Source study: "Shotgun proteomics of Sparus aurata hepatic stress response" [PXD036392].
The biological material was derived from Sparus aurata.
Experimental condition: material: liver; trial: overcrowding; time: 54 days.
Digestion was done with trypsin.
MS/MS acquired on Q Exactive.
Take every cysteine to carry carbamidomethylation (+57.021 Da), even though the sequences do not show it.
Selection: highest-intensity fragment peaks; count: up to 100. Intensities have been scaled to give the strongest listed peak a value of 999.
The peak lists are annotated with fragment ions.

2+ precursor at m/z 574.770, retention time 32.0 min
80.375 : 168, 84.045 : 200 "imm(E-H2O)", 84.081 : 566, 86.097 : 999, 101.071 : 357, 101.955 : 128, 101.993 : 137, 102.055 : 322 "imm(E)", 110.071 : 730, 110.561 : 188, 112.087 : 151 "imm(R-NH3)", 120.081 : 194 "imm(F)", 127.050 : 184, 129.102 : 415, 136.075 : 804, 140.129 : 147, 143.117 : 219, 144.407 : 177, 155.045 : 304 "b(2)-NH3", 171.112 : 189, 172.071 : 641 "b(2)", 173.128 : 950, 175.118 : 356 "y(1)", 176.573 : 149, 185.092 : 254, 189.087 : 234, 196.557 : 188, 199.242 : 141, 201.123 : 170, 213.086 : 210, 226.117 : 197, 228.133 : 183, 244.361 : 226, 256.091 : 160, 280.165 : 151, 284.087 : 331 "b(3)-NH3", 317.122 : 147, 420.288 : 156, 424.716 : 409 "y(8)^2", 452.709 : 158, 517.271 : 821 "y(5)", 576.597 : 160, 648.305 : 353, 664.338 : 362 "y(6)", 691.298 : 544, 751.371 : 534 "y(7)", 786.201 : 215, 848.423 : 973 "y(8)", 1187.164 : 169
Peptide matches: {"GNEPSFGSTPR": "almost certain"}
Mods: none
Elemental formula: C48H73N15O18
Theoretical neutral mass: 1147.5258 Da
Explained intensity: 35%
Cleavages seen: 6 of 10
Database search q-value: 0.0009
Protein's organism: Sparus aurata
Measured neutral mass: 1147.525 Da